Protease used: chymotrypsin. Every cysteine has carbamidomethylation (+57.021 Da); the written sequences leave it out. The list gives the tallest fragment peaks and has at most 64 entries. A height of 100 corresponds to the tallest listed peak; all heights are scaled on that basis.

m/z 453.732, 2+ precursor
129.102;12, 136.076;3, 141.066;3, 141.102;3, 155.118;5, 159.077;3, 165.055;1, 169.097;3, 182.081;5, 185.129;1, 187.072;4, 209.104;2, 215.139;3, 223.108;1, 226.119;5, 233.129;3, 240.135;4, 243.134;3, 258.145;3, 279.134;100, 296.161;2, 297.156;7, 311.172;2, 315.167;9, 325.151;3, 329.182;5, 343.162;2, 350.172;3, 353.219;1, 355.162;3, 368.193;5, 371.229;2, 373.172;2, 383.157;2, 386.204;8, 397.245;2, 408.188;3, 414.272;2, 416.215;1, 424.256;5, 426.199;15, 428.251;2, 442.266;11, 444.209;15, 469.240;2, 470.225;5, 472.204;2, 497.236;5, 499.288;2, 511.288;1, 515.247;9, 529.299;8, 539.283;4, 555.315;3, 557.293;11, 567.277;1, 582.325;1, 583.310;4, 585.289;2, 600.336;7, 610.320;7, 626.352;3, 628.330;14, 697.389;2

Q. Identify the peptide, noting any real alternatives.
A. ADKELAPY - high, 99%

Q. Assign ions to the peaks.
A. y2 (279.13); b4 (444.21); b4-H2O (426.20); b6 (628.33); internal KELA (442.27); b5 (557.29); b3 (315.17); a5 (529.30); b3-H2O (297.16); b6-H2O (610.32); a6 (600.34); y1 (182.08); b5-H2O (539.28); internal KE-H2O (240.14); b2 (187.07); internal EL (243.13); internal KE (258.15); internal AP (169.10); y3 (350.17); imm(Y) (136.08); a2 (159.08); internal EL-CO (215.14); internal AP-CO (141.10); internal DKE-H2O (355.16); internal DKE (373.17); internal KEL (371.23); a4 (416.22); internal LA (185.13); internal KEL-H2O (353.22)

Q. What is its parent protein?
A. Isovaleryl-CoA dehydrogenase, mitochondrial (ivd-1, G5EEH6), residues 54 to 61.